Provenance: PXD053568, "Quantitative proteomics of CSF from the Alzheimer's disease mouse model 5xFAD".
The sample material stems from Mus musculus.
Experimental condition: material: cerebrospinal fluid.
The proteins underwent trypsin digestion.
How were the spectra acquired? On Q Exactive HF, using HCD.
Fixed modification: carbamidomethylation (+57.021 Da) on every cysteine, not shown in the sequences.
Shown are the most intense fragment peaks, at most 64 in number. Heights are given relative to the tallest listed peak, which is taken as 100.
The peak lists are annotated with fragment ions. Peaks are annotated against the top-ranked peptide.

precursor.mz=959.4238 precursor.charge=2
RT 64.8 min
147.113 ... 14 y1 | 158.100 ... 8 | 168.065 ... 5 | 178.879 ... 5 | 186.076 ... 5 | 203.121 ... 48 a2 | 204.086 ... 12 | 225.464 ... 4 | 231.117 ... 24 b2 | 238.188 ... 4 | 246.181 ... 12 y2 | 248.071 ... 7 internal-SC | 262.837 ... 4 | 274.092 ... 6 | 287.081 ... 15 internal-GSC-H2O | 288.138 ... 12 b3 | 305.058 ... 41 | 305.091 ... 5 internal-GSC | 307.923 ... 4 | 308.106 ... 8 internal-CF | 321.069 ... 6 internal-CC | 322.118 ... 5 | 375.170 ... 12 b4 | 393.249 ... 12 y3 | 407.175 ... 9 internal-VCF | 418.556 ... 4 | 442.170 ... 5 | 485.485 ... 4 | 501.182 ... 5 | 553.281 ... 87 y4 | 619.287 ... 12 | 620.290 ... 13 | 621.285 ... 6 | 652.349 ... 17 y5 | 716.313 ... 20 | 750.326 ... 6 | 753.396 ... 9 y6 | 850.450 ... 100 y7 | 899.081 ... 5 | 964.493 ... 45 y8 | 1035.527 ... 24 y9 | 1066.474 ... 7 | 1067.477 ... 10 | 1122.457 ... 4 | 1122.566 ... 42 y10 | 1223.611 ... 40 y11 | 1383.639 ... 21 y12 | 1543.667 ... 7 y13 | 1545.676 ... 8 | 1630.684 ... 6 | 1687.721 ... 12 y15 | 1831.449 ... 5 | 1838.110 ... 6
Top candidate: MVGSCCTSANPTVCFVK
How sure: 0.99
Close rivals: n/a
Modifications: only the fixed ones
Chemical formula: C78H128N22O26S4
Theoretical neutral mass: 1916.8253 Da
Error: +4.0 ppm
Observed mass: 1916.833 Da